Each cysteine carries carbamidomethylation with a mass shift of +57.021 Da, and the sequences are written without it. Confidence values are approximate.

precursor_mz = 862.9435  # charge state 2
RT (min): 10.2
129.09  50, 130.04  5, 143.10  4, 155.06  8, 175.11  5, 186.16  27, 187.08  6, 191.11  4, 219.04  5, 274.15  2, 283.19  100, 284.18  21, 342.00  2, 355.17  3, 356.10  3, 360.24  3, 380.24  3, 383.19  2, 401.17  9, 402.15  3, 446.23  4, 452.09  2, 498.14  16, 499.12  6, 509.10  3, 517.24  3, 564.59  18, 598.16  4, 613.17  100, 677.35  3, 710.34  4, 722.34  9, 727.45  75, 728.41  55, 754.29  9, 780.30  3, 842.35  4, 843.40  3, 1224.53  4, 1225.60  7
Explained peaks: 175.11 = y1 +R; 446.23 = y4 +SAL; 517.24 = y5 +A; 727.45 = y7 +PL; 842.35 = y8 +D; 564.59 = y11++ +PGM; 1224.53 = y12 +P; 613.17 = y12++; 754.29 = y15++ +PGK; 219.04 = b2 +SM; 598.16 = b6; 710.34 = y7-NH3; 355.17 = b4-H2O; 356.10 = b4-NH3; 677.35 = b7-H2O; 191.11 = a2
Candidates, best first:
1. SMPGKPPGMDPLASALR (0.50)
2. SMPGKPPGMDPIASALR (0.50)
Measured neutral mass: 1723.872 Da

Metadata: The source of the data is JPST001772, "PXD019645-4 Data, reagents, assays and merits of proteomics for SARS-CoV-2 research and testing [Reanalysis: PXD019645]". Peptides were generated by digestion with trypsin. These spectra were measured on Orbitrap Fusion Lumos. Expect fragment mass errors of up to 0.5 m/z.